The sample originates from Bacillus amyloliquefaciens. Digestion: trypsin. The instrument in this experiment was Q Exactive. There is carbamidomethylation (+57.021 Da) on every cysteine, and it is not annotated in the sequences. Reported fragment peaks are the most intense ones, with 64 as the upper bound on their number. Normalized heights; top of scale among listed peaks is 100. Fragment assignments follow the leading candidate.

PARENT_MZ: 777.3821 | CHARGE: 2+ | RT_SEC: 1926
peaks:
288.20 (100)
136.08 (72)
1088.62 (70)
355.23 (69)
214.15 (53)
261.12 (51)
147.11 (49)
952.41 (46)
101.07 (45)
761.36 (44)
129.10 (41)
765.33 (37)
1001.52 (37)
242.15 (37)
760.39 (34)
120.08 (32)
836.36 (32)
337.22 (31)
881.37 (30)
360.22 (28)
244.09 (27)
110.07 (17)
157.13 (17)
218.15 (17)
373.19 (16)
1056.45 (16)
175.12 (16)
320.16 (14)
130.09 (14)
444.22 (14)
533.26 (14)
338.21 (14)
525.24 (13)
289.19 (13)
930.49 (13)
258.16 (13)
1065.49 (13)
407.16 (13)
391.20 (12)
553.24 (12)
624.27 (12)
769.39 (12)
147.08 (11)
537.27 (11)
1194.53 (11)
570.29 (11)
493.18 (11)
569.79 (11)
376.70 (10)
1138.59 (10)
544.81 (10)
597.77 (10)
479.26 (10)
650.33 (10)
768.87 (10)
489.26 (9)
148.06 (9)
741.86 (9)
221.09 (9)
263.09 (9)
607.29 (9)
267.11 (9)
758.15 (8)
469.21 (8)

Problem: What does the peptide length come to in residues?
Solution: 15 residues.

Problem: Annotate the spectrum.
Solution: y1 +K (147.11) | y2 +A (218.15) | y3 +A (289.19) | y4 +A (360.22) | y5 +E (489.26) | y9 (930.49) | y10 +A (1001.52) | y11 +H (1138.59) | y11^2 (569.79) | y14^2 +SQE (741.86) | b5 (553.24) | b6 +A (624.27) | b8 +EQ (881.37) | b9 +A (952.41) | b10 +I (1065.49) | b10^2 (533.26) | b11 +E (1194.53) | b11^2 (597.77) | y1-H2O (129.10) | y1-NH3 (130.09) | a5 (525.24) | precursor-NH3^2 (768.87) | immonium Q (101.07) | immonium H (110.07) | y11^2 M+1 (570.29)

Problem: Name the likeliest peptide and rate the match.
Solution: ASQEHAEQAIEAAAK - high

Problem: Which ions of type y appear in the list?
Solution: y1, y2, y3, y4, y5, y9, y10, y11 and y14.